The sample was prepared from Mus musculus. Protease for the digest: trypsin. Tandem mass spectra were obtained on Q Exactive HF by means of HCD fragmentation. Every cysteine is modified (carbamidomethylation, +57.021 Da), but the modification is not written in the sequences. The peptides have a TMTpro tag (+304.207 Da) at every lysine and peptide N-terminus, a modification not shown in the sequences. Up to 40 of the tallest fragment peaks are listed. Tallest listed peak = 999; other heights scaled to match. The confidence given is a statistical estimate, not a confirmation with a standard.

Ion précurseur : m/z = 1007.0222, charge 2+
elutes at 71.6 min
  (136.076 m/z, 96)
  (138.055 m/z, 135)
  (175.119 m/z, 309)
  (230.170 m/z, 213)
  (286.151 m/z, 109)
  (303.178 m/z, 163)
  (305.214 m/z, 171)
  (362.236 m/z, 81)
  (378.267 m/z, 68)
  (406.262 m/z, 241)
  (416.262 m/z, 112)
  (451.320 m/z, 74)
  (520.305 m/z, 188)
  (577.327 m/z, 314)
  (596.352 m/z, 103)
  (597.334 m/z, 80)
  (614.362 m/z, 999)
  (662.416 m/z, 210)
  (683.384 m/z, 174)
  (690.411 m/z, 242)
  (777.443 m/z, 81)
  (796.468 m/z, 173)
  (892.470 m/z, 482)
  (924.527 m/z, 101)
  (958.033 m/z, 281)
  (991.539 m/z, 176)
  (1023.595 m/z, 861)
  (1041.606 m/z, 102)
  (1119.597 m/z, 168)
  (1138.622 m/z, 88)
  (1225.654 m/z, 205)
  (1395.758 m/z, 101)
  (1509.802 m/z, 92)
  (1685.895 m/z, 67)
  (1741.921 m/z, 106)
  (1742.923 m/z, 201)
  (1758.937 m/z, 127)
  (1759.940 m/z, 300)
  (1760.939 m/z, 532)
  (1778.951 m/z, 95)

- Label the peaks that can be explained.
  - 175.119: y1 +R
- 303.178: y2 +Q
- 416.262: y3 +L
- 614.362: y5 +PT
- 406.262: b1 +T
- 520.305: b2 +N
- 577.327: b3 +G
- 690.411: b4 +I
- 777.443: b5 +S
- 892.470: b6 +D
- 991.539: b7 +V
- 1119.597: b8 +Q
- 286.151: y2-NH3
- 596.352: y5-H2O
- 597.334: y5-NH3
- 683.384: y6-H3PO4
- 796.468: y7-H3PO4
- 924.527: y8-H3PO4
- 1023.595: y9-H3PO4
- 1138.622: y10-H3PO4
- 1225.654: y11-H3PO4
- 1395.758: y13-H3PO4
- 1509.802: y14-H3PO4
- 378.267: a1
- 662.416: a4
- 958.033: precursor-H3PO4^2+
- 305.214: whole tag

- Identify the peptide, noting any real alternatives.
  TNGISDVQIS[+79.9663]PTLQR, 99%

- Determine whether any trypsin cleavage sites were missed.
  No, none.

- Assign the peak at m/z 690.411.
  The identity of the m/z 690.411 peak is b4: the first 4 residues (TNGI), charge 1+.

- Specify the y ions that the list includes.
  y1, y2, y3 and y5.

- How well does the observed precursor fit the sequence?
  Calculated m/z 1007.0205 implies an error of +1.7 ppm.